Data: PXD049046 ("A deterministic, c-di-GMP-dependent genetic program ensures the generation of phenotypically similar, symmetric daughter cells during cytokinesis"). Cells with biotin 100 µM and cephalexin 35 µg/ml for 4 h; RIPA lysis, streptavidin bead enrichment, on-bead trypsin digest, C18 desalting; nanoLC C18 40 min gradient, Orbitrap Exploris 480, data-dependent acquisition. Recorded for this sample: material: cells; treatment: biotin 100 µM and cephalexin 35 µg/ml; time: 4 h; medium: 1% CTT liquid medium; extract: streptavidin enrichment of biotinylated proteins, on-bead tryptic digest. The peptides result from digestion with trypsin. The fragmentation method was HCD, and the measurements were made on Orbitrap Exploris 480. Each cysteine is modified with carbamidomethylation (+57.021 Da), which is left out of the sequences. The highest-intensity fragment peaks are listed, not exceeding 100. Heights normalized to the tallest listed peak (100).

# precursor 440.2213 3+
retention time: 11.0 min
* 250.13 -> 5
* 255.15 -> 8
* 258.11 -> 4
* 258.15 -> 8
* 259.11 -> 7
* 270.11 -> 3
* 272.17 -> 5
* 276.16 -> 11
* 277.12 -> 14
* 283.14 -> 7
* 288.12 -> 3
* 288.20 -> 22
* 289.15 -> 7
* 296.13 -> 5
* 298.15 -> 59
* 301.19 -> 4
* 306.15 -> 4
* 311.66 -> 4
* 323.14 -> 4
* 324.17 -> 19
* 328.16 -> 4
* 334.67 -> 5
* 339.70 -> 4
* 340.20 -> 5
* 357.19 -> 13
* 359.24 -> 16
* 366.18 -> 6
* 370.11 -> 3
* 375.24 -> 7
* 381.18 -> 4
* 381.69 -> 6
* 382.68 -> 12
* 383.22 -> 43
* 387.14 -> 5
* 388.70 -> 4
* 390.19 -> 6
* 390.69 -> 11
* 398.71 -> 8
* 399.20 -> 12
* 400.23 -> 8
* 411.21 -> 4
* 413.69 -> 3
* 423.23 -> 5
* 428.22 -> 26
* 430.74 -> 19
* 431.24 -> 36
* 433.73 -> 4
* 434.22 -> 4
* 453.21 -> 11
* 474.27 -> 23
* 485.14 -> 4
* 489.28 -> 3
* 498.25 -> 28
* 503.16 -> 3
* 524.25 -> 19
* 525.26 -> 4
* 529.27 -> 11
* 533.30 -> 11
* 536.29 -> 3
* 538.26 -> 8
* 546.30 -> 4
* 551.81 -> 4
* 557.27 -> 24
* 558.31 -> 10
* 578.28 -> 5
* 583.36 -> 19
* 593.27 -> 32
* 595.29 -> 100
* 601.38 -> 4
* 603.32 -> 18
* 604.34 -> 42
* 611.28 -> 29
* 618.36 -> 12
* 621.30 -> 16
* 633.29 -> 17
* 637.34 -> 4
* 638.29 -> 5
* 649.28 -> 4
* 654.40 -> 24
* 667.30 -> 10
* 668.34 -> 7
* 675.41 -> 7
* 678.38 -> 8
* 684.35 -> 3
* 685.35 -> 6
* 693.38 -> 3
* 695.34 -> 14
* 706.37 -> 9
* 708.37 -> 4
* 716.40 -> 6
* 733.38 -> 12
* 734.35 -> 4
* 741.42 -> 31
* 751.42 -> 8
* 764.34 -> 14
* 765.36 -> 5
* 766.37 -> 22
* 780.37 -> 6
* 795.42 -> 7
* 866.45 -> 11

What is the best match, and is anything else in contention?
SHVEASLPDHAR
Match confidence: almost certain, 98%

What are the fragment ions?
[(270.11, "int EAS-H2O"), (288.12, "int EAS"), (289.15, "y5-H2O++"), (298.15, "y5++"), (306.15, "b3-H2O"), (324.17, "b3"), (366.18, "y3-NH3"), (383.22, "y3"), (411.21, "b8++"), (433.73, "y8++"), (434.22, "parent-H2O+++"), (453.21, "b4"), (498.25, "y4"), (524.25, "b5"), (578.28, "y5-NH3"), (593.27, "b6-H2O"), (595.29, "y5"), (611.28, "b6"), (708.37, "y6"), (795.42, "y7"), (866.45, "y8")]